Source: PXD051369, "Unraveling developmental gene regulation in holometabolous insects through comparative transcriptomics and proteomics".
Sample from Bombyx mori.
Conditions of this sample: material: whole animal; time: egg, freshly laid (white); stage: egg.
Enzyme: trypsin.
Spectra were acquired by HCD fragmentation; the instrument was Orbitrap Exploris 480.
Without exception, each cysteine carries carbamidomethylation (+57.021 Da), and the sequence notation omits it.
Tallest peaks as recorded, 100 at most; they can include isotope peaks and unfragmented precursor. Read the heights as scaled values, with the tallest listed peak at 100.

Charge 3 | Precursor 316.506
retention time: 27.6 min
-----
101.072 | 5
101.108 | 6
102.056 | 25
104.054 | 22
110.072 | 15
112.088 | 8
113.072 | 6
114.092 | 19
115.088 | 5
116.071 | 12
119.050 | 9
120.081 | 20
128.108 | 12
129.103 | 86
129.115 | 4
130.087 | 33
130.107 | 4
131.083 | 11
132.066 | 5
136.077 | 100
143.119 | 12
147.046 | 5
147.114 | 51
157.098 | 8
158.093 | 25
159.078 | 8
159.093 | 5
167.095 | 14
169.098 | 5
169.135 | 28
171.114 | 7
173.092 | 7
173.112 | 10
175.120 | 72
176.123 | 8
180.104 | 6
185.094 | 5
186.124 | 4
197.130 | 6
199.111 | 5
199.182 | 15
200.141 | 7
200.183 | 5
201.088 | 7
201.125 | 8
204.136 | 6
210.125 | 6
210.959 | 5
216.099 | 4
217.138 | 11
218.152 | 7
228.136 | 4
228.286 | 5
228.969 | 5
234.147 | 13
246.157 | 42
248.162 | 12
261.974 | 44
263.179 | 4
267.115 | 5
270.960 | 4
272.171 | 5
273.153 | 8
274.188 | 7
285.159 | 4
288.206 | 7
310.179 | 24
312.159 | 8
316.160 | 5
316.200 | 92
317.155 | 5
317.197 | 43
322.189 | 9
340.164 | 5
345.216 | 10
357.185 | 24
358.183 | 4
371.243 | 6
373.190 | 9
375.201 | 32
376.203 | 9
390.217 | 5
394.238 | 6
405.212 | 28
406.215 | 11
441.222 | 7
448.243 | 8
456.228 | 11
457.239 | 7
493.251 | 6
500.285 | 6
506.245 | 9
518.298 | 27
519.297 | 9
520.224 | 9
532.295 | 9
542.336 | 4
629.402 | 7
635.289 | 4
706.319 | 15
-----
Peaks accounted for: 101.108: Imm-K; 102.056: Imm-E; 104.054: Imm-M; 112.088: Imm-R-NH3; 129.115: Imm-R; 158.093: y1-NH3; 175.120: y1; 176.123: y1 isotope; 246.157: y2; 357.185: y3-H2O; 375.201: y3; 376.203: y3 isotope; 506.245: y4; 635.289: y5; 706.319: y6
Call: LKAEMEAR
Match probability: 0.99
Modified residues: none
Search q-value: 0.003
Order taken from the database: L1-K2